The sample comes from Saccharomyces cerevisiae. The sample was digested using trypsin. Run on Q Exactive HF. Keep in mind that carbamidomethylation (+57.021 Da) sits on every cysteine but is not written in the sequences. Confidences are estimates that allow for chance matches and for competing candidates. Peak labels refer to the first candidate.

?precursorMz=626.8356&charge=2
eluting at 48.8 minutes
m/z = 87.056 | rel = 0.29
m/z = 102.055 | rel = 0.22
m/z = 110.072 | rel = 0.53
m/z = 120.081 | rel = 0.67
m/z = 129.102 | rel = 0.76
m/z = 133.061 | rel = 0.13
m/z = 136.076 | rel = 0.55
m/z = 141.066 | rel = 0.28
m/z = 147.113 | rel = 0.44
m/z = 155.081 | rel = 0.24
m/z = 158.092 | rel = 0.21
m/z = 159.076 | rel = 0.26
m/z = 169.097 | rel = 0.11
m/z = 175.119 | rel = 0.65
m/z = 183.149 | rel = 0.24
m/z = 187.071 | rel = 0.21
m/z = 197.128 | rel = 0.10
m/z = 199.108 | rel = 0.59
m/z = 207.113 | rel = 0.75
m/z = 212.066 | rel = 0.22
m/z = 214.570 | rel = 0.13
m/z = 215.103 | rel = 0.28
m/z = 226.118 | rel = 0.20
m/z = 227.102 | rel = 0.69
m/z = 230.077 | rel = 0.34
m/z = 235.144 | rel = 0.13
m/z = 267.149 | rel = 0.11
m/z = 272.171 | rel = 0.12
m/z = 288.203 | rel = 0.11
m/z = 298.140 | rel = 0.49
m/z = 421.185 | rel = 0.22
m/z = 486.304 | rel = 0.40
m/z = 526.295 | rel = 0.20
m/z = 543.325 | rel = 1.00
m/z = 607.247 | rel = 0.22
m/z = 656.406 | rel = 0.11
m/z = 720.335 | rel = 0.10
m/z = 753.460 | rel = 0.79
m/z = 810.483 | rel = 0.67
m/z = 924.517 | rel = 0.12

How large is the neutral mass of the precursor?
Taking the proton mass 1.00728 off the m/z and then multiplying by 2 gives 1251.657 Da.

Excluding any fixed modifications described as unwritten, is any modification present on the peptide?
No, nothing to report.

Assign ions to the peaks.
y5 543.325, y7 753.460, y8 810.483, y1 175.119, y4 486.304, N immonium 87.056, b2 215.103, y1-NH3 158.092, y5-NH3 526.295, y2 288.203, y6 656.406

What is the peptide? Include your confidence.
VDNNGPLGPTLR [near certain, 99%]

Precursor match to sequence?
The error is -0.4 ppm relative to the theoretical m/z of 626.8359.

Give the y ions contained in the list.
y1, y2, y4, y5, y6, y7 and y8.

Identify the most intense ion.
The peak at m/z 543.325 is the ion y5, which here means the last 5 residues (GPTLR), charge 1+.